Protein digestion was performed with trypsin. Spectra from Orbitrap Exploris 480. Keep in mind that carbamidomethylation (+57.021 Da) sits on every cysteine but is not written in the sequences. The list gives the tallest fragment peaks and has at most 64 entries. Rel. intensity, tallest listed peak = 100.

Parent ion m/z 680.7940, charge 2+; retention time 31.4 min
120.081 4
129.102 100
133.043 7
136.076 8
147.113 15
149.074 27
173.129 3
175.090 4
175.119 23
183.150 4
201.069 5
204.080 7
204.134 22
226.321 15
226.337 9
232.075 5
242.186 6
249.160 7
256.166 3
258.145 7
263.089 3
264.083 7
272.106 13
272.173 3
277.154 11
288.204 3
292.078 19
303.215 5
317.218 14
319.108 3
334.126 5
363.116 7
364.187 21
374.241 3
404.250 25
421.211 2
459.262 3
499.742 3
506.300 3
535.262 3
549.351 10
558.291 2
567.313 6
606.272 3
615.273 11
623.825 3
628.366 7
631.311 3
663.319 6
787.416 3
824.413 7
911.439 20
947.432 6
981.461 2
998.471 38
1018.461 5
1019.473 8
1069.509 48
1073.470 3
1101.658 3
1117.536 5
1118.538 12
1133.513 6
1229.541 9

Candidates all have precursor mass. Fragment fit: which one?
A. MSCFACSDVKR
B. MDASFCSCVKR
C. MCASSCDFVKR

The answer is C, MCASSCDFVKR.

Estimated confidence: firm
Peak annotations:
120.081  imm F
133.043  imm C(cam)
175.119  y1
264.083  a2
292.078  b2
303.215  y2
319.108  internal CAS
363.116  b3
499.742  y8^2
535.262  y9^2
549.351  y4
606.272  y10-18^2
615.273  y10^2
824.413  y6
911.439  y7
998.471  y8
1069.509  y9
1229.541  y10